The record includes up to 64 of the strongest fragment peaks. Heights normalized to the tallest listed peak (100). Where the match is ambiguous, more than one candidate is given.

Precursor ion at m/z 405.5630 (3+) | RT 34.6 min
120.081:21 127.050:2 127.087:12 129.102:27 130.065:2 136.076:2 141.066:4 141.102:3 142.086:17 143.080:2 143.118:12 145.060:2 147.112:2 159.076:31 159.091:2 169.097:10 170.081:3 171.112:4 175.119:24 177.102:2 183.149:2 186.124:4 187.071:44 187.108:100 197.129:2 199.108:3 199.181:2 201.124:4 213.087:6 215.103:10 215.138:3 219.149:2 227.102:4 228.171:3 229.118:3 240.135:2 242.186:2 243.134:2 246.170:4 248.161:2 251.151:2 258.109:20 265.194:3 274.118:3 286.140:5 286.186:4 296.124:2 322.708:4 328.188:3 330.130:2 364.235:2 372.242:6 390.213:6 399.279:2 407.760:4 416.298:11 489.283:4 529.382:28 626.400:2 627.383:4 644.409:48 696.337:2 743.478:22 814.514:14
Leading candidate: DVDAAVDLLKR
Confidence: very high, 99%
Mods: none; Molecular formula: C52H91N15O18; Calculated mass: 1213.6667 Da; Error: +0.4 ppm; Cleavages seen: 8 of 10; Source protein: Glycylpeptide N-tetradecanoyltransferase (AA0117_g12499, A0A177E3Y5); Position in protein: 377-387
Peak assignments: 187.108 -> a2, 644.409 -> y5, 187.071 -> int. DA, 159.076 -> int. DA-CO, 529.382 -> y4, 175.119 -> y1, 743.478 -> y6, 258.109 -> int. DAA, 814.514 -> y7, 143.118 -> int. AV-CO, 416.298 -> y3, 215.103 -> b2, 372.242 -> y6++, 286.140 -> int. VDA, 322.708 -> y5++, 201.124 -> int. DL-CO, 171.112 -> int. AV, 286.186 -> y2-NH3, 627.383 -> y5-NH3, 407.760 -> y7++, 328.188 -> int. VDL, 229.118 -> int. DL, 265.194 -> y4++, 242.186 -> int. LK, 143.080 -> int. AA, 626.400 -> y5-H2O, 330.130 -> b3

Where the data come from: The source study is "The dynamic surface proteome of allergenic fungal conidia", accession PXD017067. Sample conditions: organism: Alternaria alternata; material: resting conidia. Protein cleavage by trypsin. Measurements were performed with Q Exactive as the instrument.